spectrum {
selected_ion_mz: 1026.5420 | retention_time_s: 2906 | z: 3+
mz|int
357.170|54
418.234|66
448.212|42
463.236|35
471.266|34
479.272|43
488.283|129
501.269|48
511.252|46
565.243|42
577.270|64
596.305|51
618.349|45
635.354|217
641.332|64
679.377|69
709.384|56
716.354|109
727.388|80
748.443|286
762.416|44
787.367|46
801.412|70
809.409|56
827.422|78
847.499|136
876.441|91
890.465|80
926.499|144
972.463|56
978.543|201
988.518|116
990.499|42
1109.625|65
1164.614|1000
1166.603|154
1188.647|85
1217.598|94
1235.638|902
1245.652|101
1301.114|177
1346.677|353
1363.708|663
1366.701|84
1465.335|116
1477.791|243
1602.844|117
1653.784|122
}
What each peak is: 488.283: y5; 635.354: y6; 748.443: y7; 847.499: y8; 978.543: y9; 1164.614: y11; 1235.638: y12; 1363.708: y13; 727.388: b8; 926.499: b10; 1188.647: b12; 1245.652: b13; 1346.677: y13-NH3; 596.305: b7-H2O; 709.384: b8-H2O
Putative peptide: VVSVGDGIAQVYGLNEIQAGEMVLFANGVK (0.90)
Modified residues: none; Calculated mass: 3076.5903 Da; Error: +4.5 ppm; Explained intensity: 63%; Bond coverage: 12 of 29; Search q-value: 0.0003; Precursor neutral mass: 3076.604 Da

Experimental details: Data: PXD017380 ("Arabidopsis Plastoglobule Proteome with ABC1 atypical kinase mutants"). The sample derives from Arabidopsis thaliana. The sample: strain: Col-0; time: 2.5 weeks growth; medium: soil, 16 hour photoperiod. Protease used: trypsin. Run on Q Exactive.